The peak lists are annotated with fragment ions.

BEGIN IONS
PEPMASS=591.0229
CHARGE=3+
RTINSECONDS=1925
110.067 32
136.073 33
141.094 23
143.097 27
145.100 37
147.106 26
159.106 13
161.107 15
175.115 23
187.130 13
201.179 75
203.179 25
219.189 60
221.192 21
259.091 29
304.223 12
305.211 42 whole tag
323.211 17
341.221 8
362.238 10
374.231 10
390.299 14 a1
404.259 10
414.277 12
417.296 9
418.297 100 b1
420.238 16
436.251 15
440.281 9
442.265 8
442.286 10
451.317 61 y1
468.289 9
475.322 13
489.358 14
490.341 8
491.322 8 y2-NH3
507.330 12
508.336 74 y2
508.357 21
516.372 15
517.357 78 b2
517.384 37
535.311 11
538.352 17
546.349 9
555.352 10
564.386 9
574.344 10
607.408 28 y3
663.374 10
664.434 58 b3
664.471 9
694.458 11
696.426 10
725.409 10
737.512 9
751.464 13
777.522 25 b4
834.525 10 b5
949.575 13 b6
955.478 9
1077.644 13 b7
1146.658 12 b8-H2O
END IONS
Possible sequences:
#1 (+304.21)-LVFLGDQSVGK(+304.21): 0.99
Modified residues: an iTRAQ 8-plex tag on the N-terminus and an iTRAQ 8-plex tag on K11
Elemental formula: C67[13C]14H135N19[15N]2O22
Calculated monoisotopic mass: 1770.0501 Da
Error: -1.8 ppm
Bond coverage: 10 of 10
Residues whose order the peaks leave open: none

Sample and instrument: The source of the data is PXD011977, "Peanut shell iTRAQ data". The sample was obtained from Arachis hypogaea. Sample details: run type: fraction series; material: shell; extract: high-pH reversed-phase peptide fraction; itraq channels: mixed treatment conditions. The digestion used trypsin. Spectrometer: TripleTOF 5600.